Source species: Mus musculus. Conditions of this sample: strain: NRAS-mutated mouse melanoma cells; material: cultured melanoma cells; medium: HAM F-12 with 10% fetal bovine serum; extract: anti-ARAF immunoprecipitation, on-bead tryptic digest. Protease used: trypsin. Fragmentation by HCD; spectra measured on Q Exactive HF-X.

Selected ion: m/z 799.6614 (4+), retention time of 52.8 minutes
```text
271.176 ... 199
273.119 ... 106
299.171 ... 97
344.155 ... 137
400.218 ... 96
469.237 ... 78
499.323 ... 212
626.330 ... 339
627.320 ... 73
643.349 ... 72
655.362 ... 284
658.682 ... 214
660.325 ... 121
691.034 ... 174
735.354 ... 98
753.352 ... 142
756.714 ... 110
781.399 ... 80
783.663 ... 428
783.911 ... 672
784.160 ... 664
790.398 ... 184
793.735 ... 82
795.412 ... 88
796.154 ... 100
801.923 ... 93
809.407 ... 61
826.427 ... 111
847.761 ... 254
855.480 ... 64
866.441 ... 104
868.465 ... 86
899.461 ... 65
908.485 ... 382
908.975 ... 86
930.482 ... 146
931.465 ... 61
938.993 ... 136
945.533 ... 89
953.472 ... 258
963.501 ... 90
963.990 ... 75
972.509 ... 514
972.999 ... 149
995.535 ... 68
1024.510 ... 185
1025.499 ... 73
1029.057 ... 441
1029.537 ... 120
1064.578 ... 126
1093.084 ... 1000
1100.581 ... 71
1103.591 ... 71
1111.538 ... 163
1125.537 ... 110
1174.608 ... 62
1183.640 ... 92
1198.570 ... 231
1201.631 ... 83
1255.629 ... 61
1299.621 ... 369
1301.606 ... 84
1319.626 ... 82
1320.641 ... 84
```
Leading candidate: VLMGRVPDRGGRPNEIEPPPPEM(ox)PPWQK
ID confidence: 0.60
Close rivals: something else 0.40
Fragment assignments: y9 1125.537 | y11++ 660.325 | b8 868.465 | b17++ 938.993 | b17+++ 626.330 | b18+++ 658.682 | b19+++ 691.034 | b23+++ 847.761 | b17-NH3++ 930.482 | prec-CH4SO++++ 783.663 | prec-CH4SO++++ isotope 783.911 | prec-CH4SO++++ 2nd isotope 784.160